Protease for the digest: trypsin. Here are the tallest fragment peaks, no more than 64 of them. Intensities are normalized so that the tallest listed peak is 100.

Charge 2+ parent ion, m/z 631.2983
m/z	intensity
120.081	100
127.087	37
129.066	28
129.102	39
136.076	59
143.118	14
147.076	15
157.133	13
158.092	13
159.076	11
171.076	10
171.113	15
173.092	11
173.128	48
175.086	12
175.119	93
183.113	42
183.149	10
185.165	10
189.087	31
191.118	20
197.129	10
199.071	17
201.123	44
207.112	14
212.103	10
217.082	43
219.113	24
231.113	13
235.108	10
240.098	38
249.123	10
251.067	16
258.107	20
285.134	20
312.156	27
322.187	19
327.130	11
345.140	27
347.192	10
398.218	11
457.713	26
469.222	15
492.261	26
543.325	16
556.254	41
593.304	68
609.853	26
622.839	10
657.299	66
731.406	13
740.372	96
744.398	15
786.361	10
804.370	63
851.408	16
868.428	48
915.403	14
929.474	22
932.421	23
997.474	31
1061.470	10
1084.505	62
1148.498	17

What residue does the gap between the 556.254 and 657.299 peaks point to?
gap=101.045; residue=threonine (T); residue mass=101.048

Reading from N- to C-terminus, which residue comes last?
Arginine (R)

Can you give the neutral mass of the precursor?
The neutral mass is 1260.582 Da, from (m/z − 1.00728) × 2.

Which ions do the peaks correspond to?
175.119 (y1) | 322.187 (y2) | 469.222 (y3) | 556.254 (y4) | 657.299 (y5) | 804.370 (y6) | 932.421 (y7) | 1061.470 (y8) | 1148.498 (y9) | 201.123 (b2) | 158.092 (y1-NH3) | 593.304 (y5-CH4SO) | 740.372 (y6-CH4SO) | 786.361 (y6-H2O) | 868.428 (y7-CH4SO) | 915.403 (y7-NH3) | 457.713 (y7-H2O++) | 997.474 (y8-CH4SO) | 1084.505 (y9-CH4SO) | 183.113 (b2-H2O) | 312.156 (b3-H2O) | 173.128 (a2) | 327.130 (internal SEQ-H2O) | 345.140 (internal SEQ) | 120.081 (imm. F)

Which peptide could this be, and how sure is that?
  ISEQFTSM(ox)FR, 99%